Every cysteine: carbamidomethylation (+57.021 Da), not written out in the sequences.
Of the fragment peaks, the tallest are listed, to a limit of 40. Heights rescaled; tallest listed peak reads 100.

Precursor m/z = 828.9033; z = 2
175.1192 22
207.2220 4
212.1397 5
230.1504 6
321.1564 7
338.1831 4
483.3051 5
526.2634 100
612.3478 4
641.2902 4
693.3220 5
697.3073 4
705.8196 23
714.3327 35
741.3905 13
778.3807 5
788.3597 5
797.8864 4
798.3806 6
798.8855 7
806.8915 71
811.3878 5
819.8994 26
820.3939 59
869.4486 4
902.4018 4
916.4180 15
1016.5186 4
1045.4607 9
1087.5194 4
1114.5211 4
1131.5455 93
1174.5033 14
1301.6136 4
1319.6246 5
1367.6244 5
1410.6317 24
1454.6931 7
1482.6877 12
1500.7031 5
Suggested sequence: TKPREEQFN[Deamidated]STYR
Confidence: 99%
Alternatives: none found
Modifications: deamidation on N9
Chemical formula: C71H109N21O25
Monoisotopic mass: 1655.7903 Da
Backbone bonds with an ion: 10 of 12
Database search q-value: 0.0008
Source protein: Immunoglobulin heavy constant gamma 4 (IGHG4, P01861)
Position in protein: 169-181
Measured neutral mass: 1655.792 Da
Order not shown by the fragments: P3-R4, S10-T11
Labelled peaks: 175.1192 y1; 212.1397 b2-H2O; 230.1504 b2; 321.1564 y2-NH3; 338.1831 y2; 483.3051 b4; 526.2634 y4; 612.3478 b5; 641.2902 y5; 705.8196 y11-NH3 2+; 714.3327 y11 2+; 741.3905 b6; 778.3807 y12 2+; 788.3597 y6; 819.8994 parent-H2O 2+; 820.3939 parent-NH3 2+; 869.4486 b7; 916.4180 y7; 1016.5186 b8; 1045.4607 y8; 1114.5211 b9-NH3; 1131.5455 b9; 1174.5033 y9; 1301.6136 b11-H2O; 1319.6246 b11; 1410.6317 y11-NH3; 1454.6931 a12; 1482.6877 b12

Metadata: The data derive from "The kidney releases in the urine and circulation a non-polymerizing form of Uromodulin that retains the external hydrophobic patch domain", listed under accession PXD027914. Sample from Homo sapiens. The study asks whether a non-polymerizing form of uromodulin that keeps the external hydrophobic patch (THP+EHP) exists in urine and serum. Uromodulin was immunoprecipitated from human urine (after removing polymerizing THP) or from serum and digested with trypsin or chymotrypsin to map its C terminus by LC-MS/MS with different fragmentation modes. The sample: method: Orbitrap Fusion Lumos, trypsin digest, EThcD. Proteins were digested with trypsin. Which fragmentation method? HCD.